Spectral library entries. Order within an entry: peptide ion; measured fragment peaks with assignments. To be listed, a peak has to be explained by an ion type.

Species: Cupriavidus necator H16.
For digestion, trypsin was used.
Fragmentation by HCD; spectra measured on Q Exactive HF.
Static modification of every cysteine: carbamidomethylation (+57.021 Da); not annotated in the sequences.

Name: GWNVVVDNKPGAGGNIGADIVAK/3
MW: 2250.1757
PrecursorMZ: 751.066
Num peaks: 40
159.092 10 imm(W)
171.149 8 int. VV-CO
186.124 29 int. NV-CO
199.144 8 int. VV
201.124 7 y2-NH3
214.119 20 int. NV
215.103 8 int. VD
216.113 20 a2
218.150 17 y2
226.119 15 int. PGA
243.145 12 int. NK
244.108 53 b2
313.187 14 int. NVV
317.218 9 y3
329.146 7 int. VDN
330.157 11 a3
340.161 5 int. PGAGG
358.151 66 b3
358.173 8 int. DNK
428.215 5 int. VVDN
429.225 15 a4
430.303 9 y4
457.218 31 b4
539.262 6 b5-NH3
556.285 8 b5
620.340 16 y14^2+
655.351 11 b6
673.390 17 y7
684.395 7 y15^2+
741.408 20 y16^2+
798.921 19 y17^2+
839.947 5 y18-NH3^2+
848.455 49 y18^2+
889.476 8 y19-NH3^2+
897.990 68 y19^2+
947.529 13 y20^2+
1004.543 12 y21^2+
1014.561 13 y11
1142.613 9 y13
1239.671 100 y14
P(correct): 0.95